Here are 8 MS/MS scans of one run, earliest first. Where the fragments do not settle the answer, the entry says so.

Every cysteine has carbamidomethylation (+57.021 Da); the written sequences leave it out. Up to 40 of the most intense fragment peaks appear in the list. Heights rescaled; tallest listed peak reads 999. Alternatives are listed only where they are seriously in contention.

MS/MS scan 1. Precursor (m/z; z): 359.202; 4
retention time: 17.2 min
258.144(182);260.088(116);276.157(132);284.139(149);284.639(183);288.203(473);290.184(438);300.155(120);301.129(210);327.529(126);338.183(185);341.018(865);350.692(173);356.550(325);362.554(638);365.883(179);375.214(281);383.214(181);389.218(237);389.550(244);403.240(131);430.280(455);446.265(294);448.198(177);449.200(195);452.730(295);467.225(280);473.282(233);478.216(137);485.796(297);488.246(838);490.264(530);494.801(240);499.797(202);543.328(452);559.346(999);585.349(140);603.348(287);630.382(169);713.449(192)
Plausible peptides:
#1 SFNPEFRPALKK: medium
What each peak is:
258.144(182) <?>;260.088(116) <?>;276.157(132) <?>;284.139(149) <?>;284.639(183) <?>;288.203(473) <?>;290.184(438) <?>;300.155(120) <?>;301.129(210) <?>;327.529(126) <?>;338.183(185) <?>;341.018(865) <?>;350.692(173) <?>;356.550(325) <?>;362.554(638) <y9+++>;365.883(179) <?>;375.214(281) <?>;383.214(181) <?>;389.218(237) <?>;389.550(244) <?>;403.240(131) <?>;430.280(455) <y7++>;446.265(294) <?>;448.198(177) <?>;449.200(195) <?>;452.730(295) <?>;467.225(280) <?>;473.282(233) <?>;478.216(137) <?>;485.796(297) <y8-H2O++>;488.246(838) <?>;490.264(530) <?>;494.801(240) <y8++>;499.797(202) <?>;543.328(452) <y9++>;559.346(999) <?>;585.349(140) <?>;603.348(287) <?>;630.382(169) <?>;713.449(192) <?>

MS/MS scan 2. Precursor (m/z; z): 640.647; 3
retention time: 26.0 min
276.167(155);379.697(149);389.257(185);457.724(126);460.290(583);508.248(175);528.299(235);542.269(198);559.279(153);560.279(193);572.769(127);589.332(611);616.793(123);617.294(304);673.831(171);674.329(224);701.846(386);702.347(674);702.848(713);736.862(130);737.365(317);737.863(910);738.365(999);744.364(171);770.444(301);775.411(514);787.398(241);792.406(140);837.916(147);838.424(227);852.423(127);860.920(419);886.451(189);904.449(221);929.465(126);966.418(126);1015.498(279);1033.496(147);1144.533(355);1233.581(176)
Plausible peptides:
#1 TPPRGFTEEEWEALTR selected as M+1: high
Modified residues: none; Bond coverage: 8 of 15
What each peak is:
276.167(155) <y2>;379.697(149) <y6-NH3++>;389.257(185) <y3>;457.724(126) <?>;460.290(583) <y4>;508.248(175) <b9++>;528.299(235) <?>;542.269(198) <?>;559.279(153) <?>;560.279(193) <?>;572.769(127) <b10++>;589.332(611) <y5>;616.793(123) <?>;617.294(304) <?>;673.831(171) <?>;674.329(224) <?>;701.846(386) <?>;702.347(674) <?>;702.848(713) <?>;736.862(130) <?>;737.365(317) <?>;737.863(910) <?>;738.365(999) <?>;744.364(171) <?>;770.444(301) <?>;775.411(514) <y6>;787.398(241) <?>;792.406(140) <?>;837.916(147) <?>;838.424(227) <?>;852.423(127) <?>;860.920(419) <y14++>;886.451(189) <b8>;904.449(221) <y7>;929.465(126) <?>;966.418(126) <?>;1015.498(279) <b9>;1033.496(147) <y8>;1144.533(355) <b10>;1233.581(176) <?>

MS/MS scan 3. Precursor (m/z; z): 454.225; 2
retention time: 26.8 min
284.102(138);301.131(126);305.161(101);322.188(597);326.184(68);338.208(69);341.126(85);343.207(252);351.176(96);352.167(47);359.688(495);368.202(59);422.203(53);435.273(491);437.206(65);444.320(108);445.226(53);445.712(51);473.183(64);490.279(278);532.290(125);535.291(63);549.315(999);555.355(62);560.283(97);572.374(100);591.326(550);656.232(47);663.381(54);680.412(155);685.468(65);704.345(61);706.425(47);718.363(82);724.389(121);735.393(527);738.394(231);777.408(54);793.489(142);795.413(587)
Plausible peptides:
#1 GDWNIFR: fairly high
Modified residues: none; Bond coverage: 4 of 6
What each peak is:
284.102(138) <?>;301.131(126) <internal WN>;305.161(101) <y2-NH3>;322.188(597) <y2>;326.184(68) <?>;338.208(69) <?>;341.126(85) <b3-H2O>;343.207(252) <?>;351.176(96) <?>;352.167(47) <?>;359.688(495) <y5-NH3++>;368.202(59) <y5++>;422.203(53) <?>;435.273(491) <y3>;437.206(65) <?>;444.320(108) <?>;445.226(53) <p-H2O++>;445.712(51) <p-NH3++>;473.183(64) <b4>;490.279(278) <?>;532.290(125) <y4-NH3>;535.291(63) <?>;549.315(999) <y4>;555.355(62) <?>;560.283(97) <?>;572.374(100) <?>;591.326(550) <?>;656.232(47) <?>;663.381(54) <?>;680.412(155) <?>;685.468(65) <?>;704.345(61) <?>;706.425(47) <?>;718.363(82) <y5-NH3>;724.389(121) <?>;735.393(527) <y5>;738.394(231) <?>;777.408(54) <?>;793.489(142) <?>;795.413(587) <?>

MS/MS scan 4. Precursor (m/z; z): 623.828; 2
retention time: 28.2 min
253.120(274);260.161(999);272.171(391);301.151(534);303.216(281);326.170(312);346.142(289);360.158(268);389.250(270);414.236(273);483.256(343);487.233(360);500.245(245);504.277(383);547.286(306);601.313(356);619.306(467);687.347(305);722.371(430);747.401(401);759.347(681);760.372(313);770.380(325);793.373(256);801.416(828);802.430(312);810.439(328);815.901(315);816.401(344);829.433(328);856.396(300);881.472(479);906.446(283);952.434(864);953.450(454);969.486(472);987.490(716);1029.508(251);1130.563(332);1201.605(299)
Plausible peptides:
#1 LSATQWTQAIQ: low
What each peak is:
253.120(274) <?>;260.161(999) <y2>;272.171(391) <?>;301.151(534) <internal ATQ>;303.216(281) <?>;326.170(312) <?>;346.142(289) <?>;360.158(268) <?>;389.250(270) <?>;414.236(273) <internal TQAI>;483.256(343) <b5-H2O>;487.233(360) <internal ATQW>;500.245(245) <?>;504.277(383) <?>;547.286(306) <?>;601.313(356) <?>;619.306(467) <?>;687.347(305) <b6>;722.371(430) <?>;747.401(401) <?>;759.347(681) <?>;760.372(313) <?>;770.380(325) <b7-H2O>;793.373(256) <?>;801.416(828) <?>;802.430(312) <?>;810.439(328) <?>;815.901(315) <?>;816.401(344) <?>;829.433(328) <?>;856.396(300) <?>;881.472(479) <?>;906.446(283) <?>;952.434(864) <?>;953.450(454) <?>;969.486(472) <b9-H2O>;987.490(716) <b9>;1029.508(251) <y9-NH3>;1130.563(332) <?>;1201.605(299) <?>

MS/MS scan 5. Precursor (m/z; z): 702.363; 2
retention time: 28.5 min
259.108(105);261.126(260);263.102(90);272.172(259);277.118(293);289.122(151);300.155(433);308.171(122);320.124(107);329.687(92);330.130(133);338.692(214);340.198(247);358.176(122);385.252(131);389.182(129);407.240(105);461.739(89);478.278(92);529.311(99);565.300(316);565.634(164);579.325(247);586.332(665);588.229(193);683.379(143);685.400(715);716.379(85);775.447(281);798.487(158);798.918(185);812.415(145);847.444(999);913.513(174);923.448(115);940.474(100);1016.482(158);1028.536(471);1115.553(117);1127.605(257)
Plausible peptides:
#1 EFVDDIVGGSIPR: high
Modified residues: none; Bond coverage: 9 of 12
What each peak is:
259.108(105) <b2-H2O>;261.126(260) <?>;263.102(90) <?>;272.172(259) <y2>;277.118(293) <b2>;289.122(151) <?>;300.155(433) <?>;308.171(122) <?>;320.124(107) <?>;329.687(92) <?>;330.130(133) <internal VDD>;338.692(214) <?>;340.198(247) <?>;358.176(122) <b3-H2O>;385.252(131) <y3>;389.182(129) <?>;407.240(105) <?>;461.739(89) <?>;478.278(92) <?>;529.311(99) <y5>;565.300(316) <?>;565.634(164) <?>;579.325(247) <?>;586.332(665) <y6>;588.229(193) <b5-H2O>;683.379(143) <?>;685.400(715) <y7>;716.379(85) <?>;775.447(281) <?>;798.487(158) <y8>;798.918(185) <?>;812.415(145) <?>;847.444(999) <?>;913.513(174) <y9>;923.448(115) <?>;940.474(100) <?>;1016.482(158) <?>;1028.536(471) <y10>;1115.553(117) <?>;1127.605(257) <y11>

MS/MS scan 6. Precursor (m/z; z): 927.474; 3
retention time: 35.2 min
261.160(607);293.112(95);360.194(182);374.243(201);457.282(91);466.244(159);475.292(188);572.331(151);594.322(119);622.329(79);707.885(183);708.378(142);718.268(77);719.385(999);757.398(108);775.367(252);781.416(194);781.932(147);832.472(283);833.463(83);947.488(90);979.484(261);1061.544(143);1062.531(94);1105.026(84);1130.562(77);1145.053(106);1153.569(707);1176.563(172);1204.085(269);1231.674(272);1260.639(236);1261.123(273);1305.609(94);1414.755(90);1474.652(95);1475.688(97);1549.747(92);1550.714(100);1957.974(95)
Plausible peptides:
#1 FLLTPGGHPPTLPFEN[Deamidated]NDLPGVYAGR: medium
#2 FLLTPGGHPPTLPFENN[Deamidated]DLPGVYAGR: very low
Positional isomers that this scan does not fully resolve.
What each peak is, taking the likeliest candidate:
261.160(607) <b2>;293.112(95) <?>;360.194(182) <y7++>;374.243(201) <b3>;457.282(91) <b4-H2O>;466.244(159) <y4>;475.292(188) <b4>;572.331(151) <?>;594.322(119) <?>;622.329(79) <y6>;707.885(183) <?>;708.378(142) <?>;718.268(77) <internal PFEN[Deamidated]ND>;719.385(999) <y7>;757.398(108) <?>;775.367(252) <y14++>;781.416(194) <?>;781.932(147) <?>;832.472(283) <y8>;833.463(83) <?>;947.488(90) <y9>;979.484(261) <y18++>;1061.544(143) <y10>;1062.531(94) <?>;1105.026(84) <y21++>;1130.562(77) <?>;1145.053(106) <y22-NH3++>;1153.569(707) <y22++>;1176.563(172) <y11>;1204.085(269) <y23++>;1231.674(272) <b12>;1260.639(236) <y24++>;1261.123(273) <?>;1305.609(94) <y12>;1414.755(90) <?>;1474.652(95) <?>;1475.688(97) <?>;1549.747(92) <y14>;1550.714(100) <?>;1957.974(95) <y18>

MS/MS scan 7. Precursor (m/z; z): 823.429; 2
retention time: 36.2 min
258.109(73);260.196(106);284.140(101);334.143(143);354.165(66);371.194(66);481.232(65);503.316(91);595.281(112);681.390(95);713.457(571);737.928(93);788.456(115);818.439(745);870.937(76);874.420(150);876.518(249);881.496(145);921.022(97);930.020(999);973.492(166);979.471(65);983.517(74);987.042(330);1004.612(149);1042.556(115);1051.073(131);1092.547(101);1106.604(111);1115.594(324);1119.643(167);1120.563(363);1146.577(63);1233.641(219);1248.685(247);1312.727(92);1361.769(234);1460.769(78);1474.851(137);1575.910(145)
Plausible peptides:
#1 GQGGLLFVTRPWPSM: fairly high
Modified residues: none; Bond coverage: 6 of 14
What each peak is:
258.109(73) <?>;260.196(106) <?>;284.140(101) <?>;334.143(143) <y3>;354.165(66) <?>;371.194(66) <?>;481.232(65) <?>;503.316(91) <?>;595.281(112) <?>;681.390(95) <?>;713.457(571) <?>;737.928(93) <?>;788.456(115) <?>;818.439(745) <?>;870.937(76) <?>;874.420(150) <y7>;876.518(249) <?>;881.496(145) <?>;921.022(97) <?>;930.020(999) <?>;973.492(166) <y8>;979.471(65) <?>;983.517(74) <?>;987.042(330) <?>;1004.612(149) <?>;1042.556(115) <?>;1051.073(131) <?>;1092.547(101) <?>;1106.604(111) <?>;1115.594(324) <?>;1119.643(167) <?>;1120.563(363) <y9>;1146.577(63) <?>;1233.641(219) <y10>;1248.685(247) <?>;1312.727(92) <b12>;1361.769(234) <?>;1460.769(78) <y13>;1474.851(137) <?>;1575.910(145) <?>

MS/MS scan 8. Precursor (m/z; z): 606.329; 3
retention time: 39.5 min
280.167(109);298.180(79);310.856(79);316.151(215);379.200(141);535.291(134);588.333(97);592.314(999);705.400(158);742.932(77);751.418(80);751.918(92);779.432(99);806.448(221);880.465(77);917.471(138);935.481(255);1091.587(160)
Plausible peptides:
#1 DVTPLSLGVETLGGVMTK: fairly high
Modified residues: none; Bond coverage: 8 of 17
What each peak is:
280.167(109) <?>;298.180(79) <?>;310.856(79) <?>;316.151(215) <b3>;379.200(141) <y3>;535.291(134) <y5>;588.333(97) <?>;592.314(999) <y6>;705.400(158) <y7>;742.932(77) <?>;751.418(80) <y15++>;751.918(92) <y15++ isotope>;779.432(99) <?>;806.448(221) <y8>;880.465(77) <?>;917.471(138) <y9-H2O>;935.481(255) <y9>;1091.587(160) <y11>

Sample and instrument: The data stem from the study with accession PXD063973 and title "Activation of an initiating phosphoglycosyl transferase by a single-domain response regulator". Sample source (organism): Myxococcus xanthus DK 1622. Protein cleavage by trypsin. Instrument used: Orbitrap Exploris 480. Fragmentation used: HCD.